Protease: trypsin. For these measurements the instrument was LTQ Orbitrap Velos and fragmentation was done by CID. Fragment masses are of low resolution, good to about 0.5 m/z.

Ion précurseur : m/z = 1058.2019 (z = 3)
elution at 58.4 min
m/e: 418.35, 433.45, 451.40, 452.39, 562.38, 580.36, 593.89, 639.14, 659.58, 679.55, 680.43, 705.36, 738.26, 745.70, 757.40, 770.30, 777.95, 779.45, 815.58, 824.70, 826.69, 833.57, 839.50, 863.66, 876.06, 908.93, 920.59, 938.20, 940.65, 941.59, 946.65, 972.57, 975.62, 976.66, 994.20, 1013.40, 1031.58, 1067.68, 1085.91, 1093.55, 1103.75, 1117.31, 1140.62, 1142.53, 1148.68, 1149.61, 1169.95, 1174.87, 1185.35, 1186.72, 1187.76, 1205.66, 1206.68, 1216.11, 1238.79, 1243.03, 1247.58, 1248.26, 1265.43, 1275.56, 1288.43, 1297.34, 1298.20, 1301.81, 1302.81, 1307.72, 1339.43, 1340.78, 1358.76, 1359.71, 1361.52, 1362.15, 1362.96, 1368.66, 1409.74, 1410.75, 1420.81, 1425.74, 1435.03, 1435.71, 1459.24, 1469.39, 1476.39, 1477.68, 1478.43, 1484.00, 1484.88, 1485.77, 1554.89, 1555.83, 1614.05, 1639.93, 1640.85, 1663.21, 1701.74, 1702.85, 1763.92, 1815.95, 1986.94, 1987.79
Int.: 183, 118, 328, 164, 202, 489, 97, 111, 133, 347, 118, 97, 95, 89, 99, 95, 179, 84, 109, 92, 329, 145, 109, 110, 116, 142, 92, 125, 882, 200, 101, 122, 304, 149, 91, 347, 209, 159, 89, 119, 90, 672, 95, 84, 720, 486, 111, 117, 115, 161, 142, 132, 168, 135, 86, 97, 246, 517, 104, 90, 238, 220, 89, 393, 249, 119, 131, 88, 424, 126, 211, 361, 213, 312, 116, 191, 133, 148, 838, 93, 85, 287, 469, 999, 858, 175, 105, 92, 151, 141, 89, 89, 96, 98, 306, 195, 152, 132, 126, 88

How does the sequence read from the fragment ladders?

The 3+ precursor at m/z 1058.2019 corresponds to a neutral mass of 3171.584 Da.

With water plus a proton (19.018) as the starting point, the y ladder from the C-terminus reads:
y1 451.40: +432.38 = K(+304.21)
y2 580.36: +128.96 = E
y3 679.55: +99.19 = V
y4 826.69: +147.14 = a mass that would fit F, or M(+15.99)
y5 940.65: +113.96 = N
y7 1186.72: +246.07 = a mass that would fit D + M, or F + V, or M(+15.99) + V
y8 1301.81: +115.09 = D
y9 1358.76: +56.95 = G
Taking the last y ion from MH+ leaves 1813.83 = a gap of unknown composition

b ladder from the N-terminus, baseline proton = 1.007:
b1 418.35: +417.34 = L/I with the terminal +304.21
b3 659.58: +241.23 = a mass that would fit L/I + Q
b5 833.57: +173.99 = a mass that would fit S + S
b6 920.59: +87.02 = S
b8 1148.68: +228.09 = a mass that would fit D + L/I, or E + V, or M + P, or N + N
b9 1205.66: +56.98 = G
b10 1368.66: +163.00 = Y
b11 1484.00: +115.34 = D
b12 1554.89: +70.89 = A
b13 1701.74: +146.85 = a mass that would fit F, or M(+15.99)
b ion 1986.94: +285.20 = a mass that would fit E + R, or V + W

Between the cleavages of b 1701.74 and y 1358.76, by the precursor mass: 113.10 = L/I

Together the steps give [iTRAQ8plex]-L[241.23 Da][173.99 Da]S[228.09 Da]GYDA[146.85 Da]LGD[246.07 Da]N[147.14 Da]VEK[iTRAQ8plex], with each open stretch written as its mass. L stands for leucine or isoleucine, which have the same mass.

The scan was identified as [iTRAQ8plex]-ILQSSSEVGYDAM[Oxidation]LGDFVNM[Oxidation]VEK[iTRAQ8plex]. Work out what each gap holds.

LQ accounts for the 241.23 gap (calc. 241.143).
SS accounts for the 173.99 gap (calc. 174.064).
EV accounts for the 228.09 gap (calc. 228.111).
M[Oxidation] accounts for the 146.85 gap (calc. 147.035).
FV accounts for the 246.07 gap (calc. 246.137).
M[Oxidation] accounts for the 147.14 gap (calc. 147.035).
The whole peptide comes to 3171.593 Da, against 3171.584 measured.

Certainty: firm
Fragment ions:
b1	418.35
y1-H2O	433.45
y1	451.40
y2-H2O	562.38
y2	580.36
y7 2+	593.89
b3	659.58
y3	679.55
y3 isotope	680.43
b12 2+	777.95
b5-H2O	815.58
y4	826.69
b5	833.57
b6	920.59
y5	940.65
y5 isotope	941.59
b16 2+	994.20
y15 2+	1013.40
b7-H2O	1031.58
b17 2+	1067.68
b18 2+	1117.31
b8	1148.68
b8 isotope	1149.61
y7	1186.72
b9	1205.66
b20-H2O 2+	1238.79
b20 2+	1247.58
b21-H2O 2+	1288.43
b21 2+	1297.34
y8	1301.81
y8 isotope	1302.81
y9-H2O or a10	1340.78
y9	1358.76
y9 isotope	1359.71
b22 2+	1362.15
b10	1368.66
b11	1484.00
b11 isotope	1484.88
b12	1554.89
b12 isotope	1555.83
b13	1701.74
b13 isotope	1702.85
b16	1986.94
b16 isotope	1987.79